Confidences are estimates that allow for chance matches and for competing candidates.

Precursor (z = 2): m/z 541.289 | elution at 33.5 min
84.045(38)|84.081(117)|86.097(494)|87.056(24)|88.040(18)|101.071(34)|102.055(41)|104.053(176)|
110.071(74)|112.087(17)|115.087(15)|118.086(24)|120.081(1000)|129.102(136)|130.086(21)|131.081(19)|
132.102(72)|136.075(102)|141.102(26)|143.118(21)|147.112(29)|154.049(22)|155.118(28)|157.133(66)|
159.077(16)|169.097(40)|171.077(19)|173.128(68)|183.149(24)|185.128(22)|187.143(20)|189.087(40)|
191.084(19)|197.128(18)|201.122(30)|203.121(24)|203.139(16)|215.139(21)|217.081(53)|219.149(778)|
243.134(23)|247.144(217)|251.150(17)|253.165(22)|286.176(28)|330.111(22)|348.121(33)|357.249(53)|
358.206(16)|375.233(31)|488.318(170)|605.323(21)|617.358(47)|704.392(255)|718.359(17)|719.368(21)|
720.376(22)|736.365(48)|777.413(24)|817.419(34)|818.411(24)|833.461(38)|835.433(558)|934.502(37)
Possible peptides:
  FVMSEIRTV, probability 99%
Modifications: none
Theoretical neutral mass: 1080.5638 Da
Backbone bonds with an ion: 7 of 8
From protein: Zinc finger protein 618 (ZNF618, Q5T7W0)
Residues: 606-614
Measured neutral mass: 1080.563 Da
Assignments: 118.086 is y1, 375.233 is y3, 488.318 is y4, 617.358 is y5, 704.392 is y6, 835.433 is y7, 934.502 is y8, 247.144 is b2, 201.122 is y2-H2O, 358.206 is y3-NH3, 817.419 is y7-H2O, 818.411 is y7-NH3, 219.149 is a2, 189.087 is int(SE-CO), 215.139 is int(EI-CO), 217.081 is int(SE), 243.134 is int(EI), 330.111 is int(MSE-H2O), 348.121 is int(MSE), 84.045 is imm. E-H2O, 86.097 is imm. L/I, 102.055 is imm. E, 104.053 is imm. M, 112.087 is imm. R-NH3, 120.081 is imm. F

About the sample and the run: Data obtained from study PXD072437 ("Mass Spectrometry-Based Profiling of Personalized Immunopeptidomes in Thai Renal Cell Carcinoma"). The sample was taken from Homo sapiens. Experimental condition: material: kidney tumour tissue; clinical group: renal cell carcinoma; extract: HLA class I immunopeptides (W6/32 immunoprecipitation); fraction: 4. Data were acquired on peptides that had not been treated with a protease. The experiment used Q Exactive HF as its mass spectrometer.